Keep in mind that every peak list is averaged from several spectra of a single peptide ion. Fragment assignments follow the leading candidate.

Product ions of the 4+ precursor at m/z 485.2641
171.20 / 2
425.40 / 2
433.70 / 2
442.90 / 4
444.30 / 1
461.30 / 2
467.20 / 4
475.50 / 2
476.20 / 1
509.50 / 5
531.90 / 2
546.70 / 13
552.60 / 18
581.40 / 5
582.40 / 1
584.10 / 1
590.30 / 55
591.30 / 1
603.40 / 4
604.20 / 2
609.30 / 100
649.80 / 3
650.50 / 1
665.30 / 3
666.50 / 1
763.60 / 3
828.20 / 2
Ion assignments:
m/z 171.20: b2
m/z 425.40: b11+++
m/z 461.30: y4
m/z 475.50: y8++
m/z 531.90: y9++
m/z 546.70: y14-H2O+++ or y14-NH3+++
m/z 552.60: y14+++
m/z 581.40: y10++
m/z 590.30: y15+++
m/z 609.30: y16+++
m/z 649.80: y11++
m/z 665.30: y6
m/z 763.60: y13++
m/z 828.20: y14++
Proposed peptide: LGIENLHVIFHGFSQAR - secure, 99%
Molecular formula: C89H136N26O23; Calculated mass: 1937.0272 Da; Source protein: Small ribosomal subunit protein uS11m (mrps18, O13882); Location: 166-182; Taxon: Schizosaccharomyces pombe; Stretches of unproven order: N5-L6, F10-H11, G12-F13, S14-R17

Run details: Sample from Schizosaccharomyces pombe. The data were collected using CID fragmentation. Expect fragment mass errors of up to 0.5 m/z.